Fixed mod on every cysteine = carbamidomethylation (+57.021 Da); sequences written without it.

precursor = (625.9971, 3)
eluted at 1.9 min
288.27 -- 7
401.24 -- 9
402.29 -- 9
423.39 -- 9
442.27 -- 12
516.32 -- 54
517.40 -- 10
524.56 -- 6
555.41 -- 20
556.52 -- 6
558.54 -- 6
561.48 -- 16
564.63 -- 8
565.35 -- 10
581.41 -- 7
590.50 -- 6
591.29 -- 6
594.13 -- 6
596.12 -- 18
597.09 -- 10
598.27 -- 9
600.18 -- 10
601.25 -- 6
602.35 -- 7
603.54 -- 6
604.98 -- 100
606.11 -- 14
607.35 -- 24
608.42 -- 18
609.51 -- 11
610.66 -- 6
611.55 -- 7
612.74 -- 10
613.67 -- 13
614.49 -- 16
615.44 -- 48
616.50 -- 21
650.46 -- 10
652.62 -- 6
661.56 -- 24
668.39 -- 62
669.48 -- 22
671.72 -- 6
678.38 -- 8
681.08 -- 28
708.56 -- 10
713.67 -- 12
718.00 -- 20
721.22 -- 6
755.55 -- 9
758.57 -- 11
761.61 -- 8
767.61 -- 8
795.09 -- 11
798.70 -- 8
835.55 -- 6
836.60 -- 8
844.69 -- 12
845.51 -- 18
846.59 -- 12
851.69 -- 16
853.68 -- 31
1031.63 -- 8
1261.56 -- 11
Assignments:
288.27,y_2+ +IR
402.29,y_3+ +N
516.32,y_4+ +N
615.44,y_5+ +V
845.51,y_7+ +SE[+14.0157]
423.39,y_7++
561.48,y_9++ +FE
604.98,y_10++ +S
661.56,y_11++ +I
718.00,y_12++ +L
767.61,y_13++ +V
853.68,y_15++ +GD
442.27,b_5+
555.41,b_6+ +L
668.39,b_7+ +I
755.55,b_8+ +S
1031.63,b_10+ +FE
1261.56,b_12+ +SE[+14.0157]
681.08,b_13++ +V
795.09,b_15++ +NN
851.69,b_16++ +I
650.46,b_7-H2O+
758.57,y_6+ or y_13-H2O++
517.40,y_4+ iso1
556.52,b_6+ iso1
616.50,y_5+ iso1
669.48,b_7+ iso1
846.59,y_7+ iso1
Top candidate: GLGDVLISFESE[+14.0157]VNNIR (probable)
Formula: C82H134N22O28; Precursor mass error: -2.3 ppm; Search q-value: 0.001

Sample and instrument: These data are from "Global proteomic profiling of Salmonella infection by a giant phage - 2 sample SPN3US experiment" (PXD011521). Peptides were generated by digestion with trypsin. Data were collected on LTQ Orbitrap Velos. Fragments were measured at unit resolution, so match them within 0.5 m/z.